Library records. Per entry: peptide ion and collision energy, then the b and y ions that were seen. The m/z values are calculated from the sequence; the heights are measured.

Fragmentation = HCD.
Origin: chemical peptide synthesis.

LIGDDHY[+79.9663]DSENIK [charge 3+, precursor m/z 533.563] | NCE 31
(147.113,120) y1
(227.175,60) b2
(260.197,40) y2
(374.240,30) y3
(543.219,120) y8(2+)
(590.314,50) y5
(600.732,160) y9(2+)
(658.246,40) y10(2+)
(686.756,1000) y11(2+)
(705.341,30) y6
(743.298,270) y12(2+)
(948.371,70) y7
(1339.484,20) b11

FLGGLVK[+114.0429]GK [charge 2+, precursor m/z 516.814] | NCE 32
(204.134,40) y2
(261.160,150) b2
(318.181,30) b3
(375.203,30) b4
(443.279,20) y8(2+)
(446.272,250) y3
(488.287,10) b5
(545.341,160) y4
(658.425,70) y5
(715.446,110) y6
(772.468,1000) y7
(885.552,100) y8

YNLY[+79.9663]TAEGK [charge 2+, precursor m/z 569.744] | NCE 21
(147.113,30) y1
(204.134,220) y2
(278.114,750) b2
(333.177,50) y3
(391.198,170) b3
(404.214,60) y4
(431.191,130) y7(2+)
(488.213,150) y8(2+)
(505.262,230) y5
(634.227,80) b4
(748.291,540) y6
(806.312,30) b6
(861.375,1000) y7
(935.355,90) b7
(975.418,220) y8
(992.376,20) b8

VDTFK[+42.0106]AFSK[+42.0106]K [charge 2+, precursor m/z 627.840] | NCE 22
(147.113,300) y1
(215.103,230) b2
(316.150,250) b3
(317.218,90) y2
(404.250,370) y3
(463.219,90) b4
(470.269,80) y7(2+)
(520.792,1000) y8(2+)
(551.319,410) y4
(578.306,80) y9(2+)
(622.356,840) y5
(633.324,280) b5
(704.361,130) b6
(792.461,720) y6
(851.430,210) b7
(939.530,300) y7
(1040.578,350) y8
(1155.604,180) y9

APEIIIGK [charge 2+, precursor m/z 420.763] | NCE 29
(147.113,40) y1
(169.097,90) b2
(204.134,140) y2
(298.140,40) b3
(317.218,130) y3
(385.245,1000) y7(2+)
(411.224,20) b4
(430.302,100) y4
(524.308,10) b5
(543.386,160) y5
(672.429,260) y6
(769.482,90) y7

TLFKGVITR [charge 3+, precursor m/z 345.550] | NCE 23
(175.119,50) y1
(195.129,40) y3(2+)
(215.139,140) b2
(276.167,270) y2
(337.221,180) y6(2+)
(389.251,210) y3
(410.756,1000) y7(2+)
(467.298,370) y8(2+)
(488.319,30) y4
(545.341,650) y5
(547.324,30) b5
(646.392,60) b6
(673.436,80) y6

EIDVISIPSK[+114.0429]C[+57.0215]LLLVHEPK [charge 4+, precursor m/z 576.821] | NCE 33
(147.113,50) y1
(187.108,180) y3(2+)
(243.134,50) b2
(244.166,210) y2
(358.161,30) b3
(361.713,30) y6(2+)
(373.208,30) y3
(457.229,30) b4
(510.267,120) y4
(512.285,210) y12(3+)
(570.313,20) b5
(609.336,130) y5
(657.345,20) b6
(675.882,40) y10(2+)
(719.398,80) y11(2+)
(722.420,160) y6
(767.924,1000) y12(2+)
(824.466,90) y13(2+)
(835.504,50) y7
(867.982,110) y14(2+)
(1108.618,50) y9
(1534.841,30) y12

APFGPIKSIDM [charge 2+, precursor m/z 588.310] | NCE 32
(150.058,440) y1
(169.097,830) b2
(265.085,650) y2
(316.166,170) b3
(373.187,330) b4
(399.729,20) b8(2+)
(402.220,200) y7(2+)
(465.201,20) y4
(504.265,30) y9(2+)
(513.785,130) b10(2+)
(552.792,850) y10(2+)
(583.324,130) b6
(593.296,550) y5
(706.380,60) y6
(711.419,500) b7
(798.451,120) b8
(803.433,550) y7
(860.455,1000) y8
(911.535,220) b9
(1007.523,750) y9
(1026.562,180) b10
(1104.576,50) y10

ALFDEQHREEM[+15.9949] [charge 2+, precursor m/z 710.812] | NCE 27
(166.053,103) y1
(185.128,308) b2
(295.096,26) y2
(332.197,51) b3
(447.224,103) b4
(487.703,103) y7(2+)
(499.246,26) b8(2+)
(545.217,205) y8(2+)
(563.767,103) b9(2+)
(576.266,51) b5
(580.240,256) y4
(618.751,1000) y9(2+)
(628.289,513) b10(2+)
(675.293,205) y10(2+)
(704.325,51) b6
(717.298,385) y5
(841.384,77) b7
(845.357,205) y6
(974.400,205) y7
(997.485,77) b8
(1089.427,308) y8
(1126.528,51) b9
(1236.495,256) y9
(1255.570,51) b10

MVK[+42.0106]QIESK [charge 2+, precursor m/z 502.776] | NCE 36
(147.113,220) y1
(231.116,220) b2
(234.145,700) y2
(363.187,260) y3
(387.721,100) y6(2+)
(401.222,210) b3
(437.256,30) y7(2+)
(476.271,400) y4
(529.280,70) b4
(604.330,340) y5
(642.364,20) b5
(774.436,1000) y6
(873.504,340) y7